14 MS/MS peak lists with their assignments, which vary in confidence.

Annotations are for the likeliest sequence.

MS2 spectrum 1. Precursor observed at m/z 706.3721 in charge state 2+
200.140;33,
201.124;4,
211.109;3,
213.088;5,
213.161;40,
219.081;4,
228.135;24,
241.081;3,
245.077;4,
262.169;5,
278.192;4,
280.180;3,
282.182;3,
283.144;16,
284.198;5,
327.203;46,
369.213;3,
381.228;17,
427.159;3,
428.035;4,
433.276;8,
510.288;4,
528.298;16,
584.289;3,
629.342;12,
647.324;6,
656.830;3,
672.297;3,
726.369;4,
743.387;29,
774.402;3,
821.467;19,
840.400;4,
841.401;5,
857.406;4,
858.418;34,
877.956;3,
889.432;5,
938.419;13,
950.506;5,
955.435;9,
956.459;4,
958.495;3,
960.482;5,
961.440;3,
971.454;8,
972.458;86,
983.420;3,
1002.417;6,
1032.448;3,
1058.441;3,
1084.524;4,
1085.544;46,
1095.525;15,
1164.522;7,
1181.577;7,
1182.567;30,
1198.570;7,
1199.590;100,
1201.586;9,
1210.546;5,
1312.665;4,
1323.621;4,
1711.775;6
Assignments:
200.140: internal IN-CO
213.161: b_2
228.135: internal IN
262.169: y_2-H2O
280.180: y_2
327.203: b_3
381.228: y_3
510.288: y_4-H2O
528.298: y_4
629.342: y_5
656.830: y_11 2+
726.369: y_6-NH3
743.387: y_6
840.400: y_7-H2O
841.401: y_7-NH3
858.418: y_7
955.435: y_8-NH3
972.458: y_8
1085.544: y_9
1181.577: y_10-H2O
1182.567: y_10-NH3
1199.590: y_10
1312.665: y_11
Peptide matches:
- VINLNDNTFTEK(+4): 0.99
Theoretical neutral mass: 1410.7293 Da

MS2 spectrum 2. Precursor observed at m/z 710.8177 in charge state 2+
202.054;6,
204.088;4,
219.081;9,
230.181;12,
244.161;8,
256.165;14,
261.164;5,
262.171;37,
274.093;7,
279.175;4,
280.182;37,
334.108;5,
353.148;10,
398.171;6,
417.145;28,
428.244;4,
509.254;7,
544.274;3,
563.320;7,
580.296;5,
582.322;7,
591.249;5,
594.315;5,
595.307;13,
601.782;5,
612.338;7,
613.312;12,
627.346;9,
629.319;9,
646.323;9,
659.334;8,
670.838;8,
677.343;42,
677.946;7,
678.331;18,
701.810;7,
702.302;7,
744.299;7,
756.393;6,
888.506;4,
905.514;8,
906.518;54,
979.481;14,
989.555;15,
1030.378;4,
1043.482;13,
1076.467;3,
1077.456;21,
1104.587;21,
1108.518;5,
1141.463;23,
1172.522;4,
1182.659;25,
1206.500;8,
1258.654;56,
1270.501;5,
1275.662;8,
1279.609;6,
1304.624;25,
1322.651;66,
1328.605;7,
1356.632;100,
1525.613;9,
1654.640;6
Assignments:
219.081: b_2
262.171: y_2-H2O
280.182: y_2
334.108: b_3
398.171: internal PAGGD
417.145: b_4-H3PO4
509.254: y_5
544.274: y_10 2+
580.296: y_6
601.782: y_11 2+
646.323: b_6-H3PO4
659.334: y_7-H2O
677.343: y_7
701.810: precursor-H2O 2+
702.302: precursor-NH3 2+
744.299: b_6
888.506: y_9-H2O
906.518: y_9
989.555: y_10-H3PO4
1043.482: b_11-H3PO4
1077.456: b_11-CH4SO
1104.587: y_11-H3PO4
1141.463: b_11
1172.522: b_12-H3PO4
1206.500: b_12-CH4SO
1270.501: b_12
Peptide matches:
- AM(ox)DT(ph)PK(+4)PAGGDEK(+4): 0.99
Theoretical neutral mass: 1419.6193 Da

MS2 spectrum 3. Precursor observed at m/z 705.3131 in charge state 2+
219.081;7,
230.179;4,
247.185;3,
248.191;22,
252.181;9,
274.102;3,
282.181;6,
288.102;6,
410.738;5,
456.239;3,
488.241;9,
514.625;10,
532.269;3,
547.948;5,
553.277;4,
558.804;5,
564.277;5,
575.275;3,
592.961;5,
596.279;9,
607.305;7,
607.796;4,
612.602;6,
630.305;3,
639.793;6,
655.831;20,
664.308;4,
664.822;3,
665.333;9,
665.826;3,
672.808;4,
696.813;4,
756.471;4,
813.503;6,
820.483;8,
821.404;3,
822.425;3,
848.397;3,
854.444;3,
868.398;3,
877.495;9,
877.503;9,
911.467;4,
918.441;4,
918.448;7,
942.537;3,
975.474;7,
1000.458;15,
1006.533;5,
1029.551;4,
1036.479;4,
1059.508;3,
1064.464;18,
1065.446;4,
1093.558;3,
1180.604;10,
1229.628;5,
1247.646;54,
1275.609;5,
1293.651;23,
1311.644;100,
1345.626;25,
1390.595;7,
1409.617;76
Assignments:
219.081: b_2
230.179: y_2-H2O
248.191: y_2
274.102: internal SEG
288.102: b_3-H2O
410.738: y_7-H3PO4 2+
456.239: y_8-CH4SO 2+
488.241: y_8 2+
564.277: y_10-CH4SO 2+
596.279: y_10 2+
607.796: y_11-CH4SO 2+
639.793: y_11 2+
820.483: y_7-H3PO4
821.404: y_6
848.397: b_8
854.444: y_7-CH4SO
877.495: y_8-H3PO4
911.467: y_8-CH4SO
918.448: y_7
975.474: y_8
1006.533: y_9-H3PO4
1064.464: b_10-H3PO4
1180.604: y_11-H3PO4
1409.617: precursor
Peptide matches:
- MSSEGPPR(+6)M(ox)S(ph)PK(+4): 0.99
Theoretical neutral mass: 1408.6125 Da

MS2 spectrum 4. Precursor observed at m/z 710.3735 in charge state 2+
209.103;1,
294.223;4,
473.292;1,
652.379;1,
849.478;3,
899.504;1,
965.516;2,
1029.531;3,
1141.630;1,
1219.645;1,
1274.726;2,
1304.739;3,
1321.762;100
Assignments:
294.223: y_2
473.292: b_4-H3PO4
849.478: y_7
899.504: b_8-H3PO4
1141.630: b_10-H3PO4
Peptide matches:
- LS(ph)QR(+6)PTVEELR(+6): 0.90
Theoretical neutral mass: 1418.7322 Da

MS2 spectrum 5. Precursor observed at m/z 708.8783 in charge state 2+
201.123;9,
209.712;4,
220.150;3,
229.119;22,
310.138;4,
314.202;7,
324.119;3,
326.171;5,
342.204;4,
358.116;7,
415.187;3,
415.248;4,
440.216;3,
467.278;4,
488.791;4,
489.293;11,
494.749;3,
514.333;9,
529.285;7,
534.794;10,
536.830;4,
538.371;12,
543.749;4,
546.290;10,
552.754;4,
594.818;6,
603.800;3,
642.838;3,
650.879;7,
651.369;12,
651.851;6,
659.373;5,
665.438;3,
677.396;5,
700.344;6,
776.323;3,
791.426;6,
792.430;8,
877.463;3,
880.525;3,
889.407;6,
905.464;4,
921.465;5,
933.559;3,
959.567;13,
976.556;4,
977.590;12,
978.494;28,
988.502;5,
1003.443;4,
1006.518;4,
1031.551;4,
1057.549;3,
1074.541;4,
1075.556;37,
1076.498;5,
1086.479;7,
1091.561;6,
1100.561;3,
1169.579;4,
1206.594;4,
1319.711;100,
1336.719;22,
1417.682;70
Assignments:
201.123: a_2
229.119: b_2
326.171: internal DIP
342.204: b_3
489.293: y_9-H3PO4 2+
538.371: y_4
594.818: y_10 2+
877.463: y_7
880.525: y_8-H3PO4
977.590: y_9-H3PO4
978.494: y_8
1006.518: b_10-H3PO4
1057.549: y_9-H2O
1075.556: y_9
1086.479: b_10-H2O
Peptide matches:
- LDIPTGTT(ph)PQR(+6)K(+4): 0.70
- LDIPTGT(ph)TPQR(+6)K(+4): 0.25

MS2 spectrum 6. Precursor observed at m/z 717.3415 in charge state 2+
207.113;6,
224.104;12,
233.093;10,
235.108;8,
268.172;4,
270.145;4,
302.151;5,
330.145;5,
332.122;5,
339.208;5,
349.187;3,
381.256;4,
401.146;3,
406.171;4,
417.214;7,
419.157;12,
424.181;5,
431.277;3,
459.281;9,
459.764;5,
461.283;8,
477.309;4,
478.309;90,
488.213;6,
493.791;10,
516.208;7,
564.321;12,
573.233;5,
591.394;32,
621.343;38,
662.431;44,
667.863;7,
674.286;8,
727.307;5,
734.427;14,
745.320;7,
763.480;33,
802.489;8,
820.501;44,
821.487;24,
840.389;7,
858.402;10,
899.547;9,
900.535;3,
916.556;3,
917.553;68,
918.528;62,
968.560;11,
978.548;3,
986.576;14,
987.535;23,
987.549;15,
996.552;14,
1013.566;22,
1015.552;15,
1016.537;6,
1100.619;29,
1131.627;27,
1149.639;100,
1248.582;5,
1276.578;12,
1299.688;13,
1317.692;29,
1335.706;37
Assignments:
332.122: b_3-H2O
381.256: y_3
419.157: b_4-H3PO4
459.281: y_9 2+
461.283: y_4-NH3
478.309: y_4
493.791: y_10-H3PO4 2+
516.208: b_5-H3PO4
573.233: b_6-H3PO4
591.394: y_5
662.431: y_6
674.286: b_7-H3PO4
745.320: b_8-H3PO4
763.480: y_7
802.489: y_8-H2O
820.501: y_8
858.402: b_9-H3PO4
899.547: y_9-H2O
900.535: y_9-NH3
917.553: y_9
986.576: y_10-H3PO4
1149.639: y_11-H3PO4
Peptide matches:
- GEYS(ph)PGTALPSLR(+6): 0.99
Theoretical neutral mass: 1432.6695 Da

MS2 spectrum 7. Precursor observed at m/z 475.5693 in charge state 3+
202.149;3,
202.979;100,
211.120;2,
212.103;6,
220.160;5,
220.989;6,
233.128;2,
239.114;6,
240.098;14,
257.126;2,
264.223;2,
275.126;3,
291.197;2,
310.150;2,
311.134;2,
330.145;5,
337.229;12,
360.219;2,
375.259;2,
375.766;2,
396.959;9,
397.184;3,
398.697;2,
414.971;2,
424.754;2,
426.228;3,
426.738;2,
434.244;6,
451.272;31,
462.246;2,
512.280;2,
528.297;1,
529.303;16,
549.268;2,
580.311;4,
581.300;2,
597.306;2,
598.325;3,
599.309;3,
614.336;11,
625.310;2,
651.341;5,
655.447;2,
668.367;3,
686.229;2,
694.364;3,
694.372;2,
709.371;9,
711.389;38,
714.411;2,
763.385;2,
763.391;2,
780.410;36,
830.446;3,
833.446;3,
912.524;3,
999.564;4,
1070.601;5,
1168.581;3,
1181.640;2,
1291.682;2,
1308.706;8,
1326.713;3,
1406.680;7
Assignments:
202.149: internal SK(+4)-H2O
220.160: internal SK(+4)
239.114: b_2-H2O
240.098: b_2-NH3
257.126: b_2
291.197: internal ASK(+4)
310.150: b_3-H2O
311.134: b_3-NH3
337.229: y_3
397.184: b_4-H2O
434.244: y_4-NH3
451.272: y_4
529.303: b_5-H2O
549.268: y_9 2+
597.306: y_5-NH3
614.336: y_5
694.364: y_6-NH3
711.389: y_6
780.410: y_7-H3PO4
912.524: y_8-H3PO4
999.564: y_9-H3PO4
1070.601: y_10-H3PO4
1168.581: y_10
Peptide matches:
- QQASK(+4)S(ph)PYNGVR(+6): 0.70
- QQAS(ph)K(+4)SPYNGVR(+6): 0.25

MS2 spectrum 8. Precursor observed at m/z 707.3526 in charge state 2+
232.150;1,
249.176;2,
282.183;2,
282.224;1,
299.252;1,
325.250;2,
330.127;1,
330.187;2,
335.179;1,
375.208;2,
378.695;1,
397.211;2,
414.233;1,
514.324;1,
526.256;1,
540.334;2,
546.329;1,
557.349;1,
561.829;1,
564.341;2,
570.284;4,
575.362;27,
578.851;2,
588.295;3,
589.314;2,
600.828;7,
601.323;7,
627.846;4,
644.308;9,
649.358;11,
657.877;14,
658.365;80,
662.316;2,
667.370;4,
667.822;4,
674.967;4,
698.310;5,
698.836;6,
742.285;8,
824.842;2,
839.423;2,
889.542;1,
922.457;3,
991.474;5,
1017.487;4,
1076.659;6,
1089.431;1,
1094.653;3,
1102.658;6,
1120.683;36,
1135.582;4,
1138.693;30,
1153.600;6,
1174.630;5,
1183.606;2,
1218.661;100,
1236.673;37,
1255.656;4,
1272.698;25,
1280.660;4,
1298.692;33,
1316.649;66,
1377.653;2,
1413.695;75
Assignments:
325.250: b_2
397.211: y_3
526.256: y_4
658.365: precursor-H3PO4 2+
698.836: precursor-NH3 2+
922.457: y_8
991.474: y_9-H3PO4
1017.487: b_8
1135.582: b_10-H3PO4
1153.600: y_10-H3PO4
1413.695: precursor
Peptide matches:
- R(+6)R(+6)S(ph)GPLEESER(+6): 0.95
Theoretical neutral mass: 1412.6907 Da

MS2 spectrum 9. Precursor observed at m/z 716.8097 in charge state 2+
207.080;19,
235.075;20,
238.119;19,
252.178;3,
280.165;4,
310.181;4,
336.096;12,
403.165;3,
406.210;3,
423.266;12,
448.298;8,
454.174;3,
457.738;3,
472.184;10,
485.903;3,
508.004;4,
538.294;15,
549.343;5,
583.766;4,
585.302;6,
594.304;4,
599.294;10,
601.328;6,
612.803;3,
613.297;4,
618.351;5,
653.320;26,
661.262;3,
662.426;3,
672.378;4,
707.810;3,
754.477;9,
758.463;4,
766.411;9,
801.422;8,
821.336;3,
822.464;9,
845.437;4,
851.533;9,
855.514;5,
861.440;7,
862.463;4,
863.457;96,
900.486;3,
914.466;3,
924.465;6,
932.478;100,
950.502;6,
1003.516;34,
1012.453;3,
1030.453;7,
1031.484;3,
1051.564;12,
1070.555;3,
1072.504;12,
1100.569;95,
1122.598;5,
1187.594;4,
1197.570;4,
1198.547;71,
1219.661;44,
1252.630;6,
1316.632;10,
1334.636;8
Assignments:
207.080: a_2
235.075: b_2
310.181: y_2
336.096: internal PAS(ph)
403.165: b_4
423.266: y_3
472.184: b_5-H3PO4
538.294: y_4
594.304: y_11-H3PO4 2+
653.320: y_5
661.262: internal PAS(ph)PID
707.810: precursor-H2O 2+
766.411: y_6
863.457: y_7
932.478: y_8-H3PO4
1003.516: y_9-H3PO4
1012.453: y_8-H2O
1030.453: y_8
1100.569: y_10-H3PO4
1187.594: y_11-H3PO4
1198.547: y_10
Peptide matches:
- M(ox)SPAS(ph)PIDDIER(+6): 0.99
Theoretical neutral mass: 1431.6048 Da

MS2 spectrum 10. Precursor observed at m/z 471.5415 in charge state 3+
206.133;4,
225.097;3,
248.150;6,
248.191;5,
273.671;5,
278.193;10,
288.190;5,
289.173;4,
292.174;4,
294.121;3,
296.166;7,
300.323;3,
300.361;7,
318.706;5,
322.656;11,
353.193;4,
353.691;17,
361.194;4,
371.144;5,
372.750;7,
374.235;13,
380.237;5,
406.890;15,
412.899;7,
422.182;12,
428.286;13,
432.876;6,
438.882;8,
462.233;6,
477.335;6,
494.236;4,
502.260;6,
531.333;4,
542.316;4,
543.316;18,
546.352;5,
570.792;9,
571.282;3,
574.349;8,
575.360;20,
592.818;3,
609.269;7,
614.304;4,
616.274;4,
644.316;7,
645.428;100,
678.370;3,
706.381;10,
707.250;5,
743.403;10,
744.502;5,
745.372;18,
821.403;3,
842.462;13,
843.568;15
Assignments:
206.133: y_3-NH3 2+
294.121: b_3-H2O
296.166: y_2
353.691: y_5 2+
428.286: y_3
438.882: precursor-H3PO4 3+
494.236: b_5-H3PO4
502.260: y_8-H3PO4 2+
543.316: y_4
570.792: y_9-H3PO4 2+
609.269: b_6-H3PO4
614.304: y_10-H3PO4 2+
706.381: y_5
707.250: b_6
821.403: y_6
Peptide matches:
- SSHS(ph)LDYDK(+4)DR(+6): 0.98
Theoretical neutral mass: 1411.6014 Da

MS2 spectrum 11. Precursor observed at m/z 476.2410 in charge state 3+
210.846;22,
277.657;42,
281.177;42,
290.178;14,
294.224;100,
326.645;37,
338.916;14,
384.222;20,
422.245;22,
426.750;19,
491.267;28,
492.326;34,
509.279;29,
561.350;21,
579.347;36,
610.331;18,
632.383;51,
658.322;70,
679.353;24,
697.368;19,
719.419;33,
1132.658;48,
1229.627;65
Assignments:
281.177: y_5-H3PO4 2+
294.224: y_2
422.245: b_4
491.267: b_5-H2O
492.326: y_4
509.279: b_5
561.350: y_5-H3PO4
610.331: b_6
632.383: y_6-H3PO4
679.353: b_7-H2O
697.368: b_7
719.419: y_7-H3PO4
Peptide matches:
- R(+6)SATSTSAS(ph)PTLR(+6): 0.95
Theoretical neutral mass: 1425.7016 Da

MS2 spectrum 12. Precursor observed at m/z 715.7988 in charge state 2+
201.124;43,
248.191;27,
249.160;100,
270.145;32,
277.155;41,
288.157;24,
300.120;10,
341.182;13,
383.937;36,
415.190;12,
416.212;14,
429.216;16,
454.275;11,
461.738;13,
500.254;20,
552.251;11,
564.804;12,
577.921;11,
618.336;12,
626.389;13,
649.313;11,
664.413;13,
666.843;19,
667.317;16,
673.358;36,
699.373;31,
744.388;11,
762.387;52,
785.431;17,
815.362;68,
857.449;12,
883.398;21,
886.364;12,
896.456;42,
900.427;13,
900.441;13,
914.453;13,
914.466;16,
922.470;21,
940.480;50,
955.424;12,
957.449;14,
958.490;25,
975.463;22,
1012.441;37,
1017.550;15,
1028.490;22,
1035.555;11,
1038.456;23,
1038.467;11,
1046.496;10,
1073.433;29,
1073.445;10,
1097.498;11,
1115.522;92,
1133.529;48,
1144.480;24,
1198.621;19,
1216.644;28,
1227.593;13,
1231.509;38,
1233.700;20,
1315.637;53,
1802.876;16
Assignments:
249.160: a_2
277.155: b_2
815.362: y_7
886.364: y_8
955.424: y_9-H3PO4
Peptide matches:
- LYTS(ph)APNTS(ph)QGK(+4): 0.55
- LYTS(ph)APNT(ph)SQGK(+4): 0.20
- LYT(ph)SAPNTS(ph)QGK(+4): 0.10

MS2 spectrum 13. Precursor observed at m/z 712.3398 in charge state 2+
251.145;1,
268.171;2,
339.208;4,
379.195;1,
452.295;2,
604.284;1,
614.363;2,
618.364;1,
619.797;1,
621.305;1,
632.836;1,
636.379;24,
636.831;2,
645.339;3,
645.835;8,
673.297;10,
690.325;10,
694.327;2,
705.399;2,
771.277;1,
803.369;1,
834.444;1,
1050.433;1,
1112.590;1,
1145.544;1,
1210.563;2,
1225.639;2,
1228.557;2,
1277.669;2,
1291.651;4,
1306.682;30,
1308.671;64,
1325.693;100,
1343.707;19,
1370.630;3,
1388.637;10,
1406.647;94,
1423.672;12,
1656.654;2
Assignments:
251.145: y_2-NH3
268.171: y_2
339.208: y_3
452.295: y_4
604.284: b_6-NH3
618.364: y_6-H2O
619.797: y_11 2+
621.305: b_6
636.379: y_6
690.325: b_7-H3PO4
705.399: y_7-H3PO4
771.277: b_7-NH3
803.369: y_7
834.444: y_8-H3PO4
1423.672: precursor
Peptide matches:
- QGSGR(+6)ES(ph)PSLASR(+6): 0.90
Theoretical neutral mass: 1422.6655 Da

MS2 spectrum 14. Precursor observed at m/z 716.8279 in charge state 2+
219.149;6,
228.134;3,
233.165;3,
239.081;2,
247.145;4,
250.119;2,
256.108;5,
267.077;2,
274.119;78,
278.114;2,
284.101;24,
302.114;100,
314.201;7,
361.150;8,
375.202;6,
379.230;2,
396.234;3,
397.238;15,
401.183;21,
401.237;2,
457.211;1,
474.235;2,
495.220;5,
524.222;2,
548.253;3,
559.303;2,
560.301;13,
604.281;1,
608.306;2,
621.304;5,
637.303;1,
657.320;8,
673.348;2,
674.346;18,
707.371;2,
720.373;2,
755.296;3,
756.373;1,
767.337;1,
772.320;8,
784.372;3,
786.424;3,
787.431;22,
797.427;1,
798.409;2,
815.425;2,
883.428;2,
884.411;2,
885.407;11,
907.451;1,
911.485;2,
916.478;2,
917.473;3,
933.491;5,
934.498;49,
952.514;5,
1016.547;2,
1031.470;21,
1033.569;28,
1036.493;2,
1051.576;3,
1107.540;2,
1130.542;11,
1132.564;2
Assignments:
219.149: internal VF-CO
228.134: internal IN
247.145: internal VF
250.119: internal NY-CO
274.119: a_2
278.114: internal NY
284.101: b_2-H2O
302.114: b_2
314.201: y_2
375.202: internal FIN
397.238: y_3-H3PO4
401.183: b_3
495.220: y_3
548.253: b_4
560.301: y_4-H3PO4
674.346: y_5-H3PO4
755.296: y_5-NH3
772.320: y_5
787.431: y_6-H3PO4
885.407: y_6
934.498: y_7-H3PO4
1033.569: y_8-H3PO4
Peptide matches:
- DWVFINYT(ph)YK(+4): 0.50
- DWVFLNYT(ph)YK(+4): 0.50

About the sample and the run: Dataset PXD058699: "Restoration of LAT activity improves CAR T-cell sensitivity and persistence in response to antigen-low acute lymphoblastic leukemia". The sample originates from Homo sapiens. The proteins underwent trypsin digestion. Tandem mass spectra were obtained on Q Exactive HF-X. Multiply charged fragments may be listed at their singly charged m/z, since the data were charge-deconvoluted.